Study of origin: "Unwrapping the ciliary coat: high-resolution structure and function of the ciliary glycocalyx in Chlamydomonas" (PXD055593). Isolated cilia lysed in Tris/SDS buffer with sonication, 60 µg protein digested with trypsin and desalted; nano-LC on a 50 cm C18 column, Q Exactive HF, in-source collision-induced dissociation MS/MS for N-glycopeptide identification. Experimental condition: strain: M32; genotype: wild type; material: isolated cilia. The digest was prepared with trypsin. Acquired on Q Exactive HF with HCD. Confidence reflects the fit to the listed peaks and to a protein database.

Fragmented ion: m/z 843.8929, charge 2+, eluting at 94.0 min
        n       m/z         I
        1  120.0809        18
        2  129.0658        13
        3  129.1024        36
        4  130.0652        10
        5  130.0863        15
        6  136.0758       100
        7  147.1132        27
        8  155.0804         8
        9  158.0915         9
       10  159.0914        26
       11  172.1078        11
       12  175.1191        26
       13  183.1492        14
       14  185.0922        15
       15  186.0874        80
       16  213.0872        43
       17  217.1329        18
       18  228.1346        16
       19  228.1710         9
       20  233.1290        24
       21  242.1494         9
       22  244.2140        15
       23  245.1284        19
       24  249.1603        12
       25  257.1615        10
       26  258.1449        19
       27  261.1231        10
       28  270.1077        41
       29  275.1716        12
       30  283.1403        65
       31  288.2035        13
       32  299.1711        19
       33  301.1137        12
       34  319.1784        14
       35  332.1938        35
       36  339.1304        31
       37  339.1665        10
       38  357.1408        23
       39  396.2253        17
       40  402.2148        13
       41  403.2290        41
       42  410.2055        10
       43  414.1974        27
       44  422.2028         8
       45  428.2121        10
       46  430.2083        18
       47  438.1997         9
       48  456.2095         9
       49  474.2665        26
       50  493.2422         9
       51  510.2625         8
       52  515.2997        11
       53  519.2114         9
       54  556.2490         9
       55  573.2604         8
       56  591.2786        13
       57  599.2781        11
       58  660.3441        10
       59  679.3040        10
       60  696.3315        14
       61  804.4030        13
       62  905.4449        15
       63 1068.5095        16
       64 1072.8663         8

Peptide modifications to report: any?
None to report.

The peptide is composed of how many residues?
16 amino acid residues.

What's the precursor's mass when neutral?
With 1.00728 as the proton mass, (m/z − 1.00728) × 2 = 1685.771 Da.

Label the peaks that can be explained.
y1 147.11, y2 275.17, y3 332.19, y4 403.23, y5 474.27, y6 660.34, y8 804.40, y9 905.44, y10 1068.51, b2 261.12, y1-H2O 129.10, y1-NH3 130.09, y2-H2O 257.16, y2-NH3 258.14, a2 233.13, internal PDG 270.11, internal PDGS 357.14, internal PDGSV 456.21, imm Y 136.08, imm W 159.09

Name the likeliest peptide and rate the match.
YPDGSVYTGSWAAGQK
Reliability: 99%

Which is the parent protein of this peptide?
Flagellar radial spoke protein 1 (RSP1, Q27YU0), residues 640 to 655.

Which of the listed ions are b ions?
b2.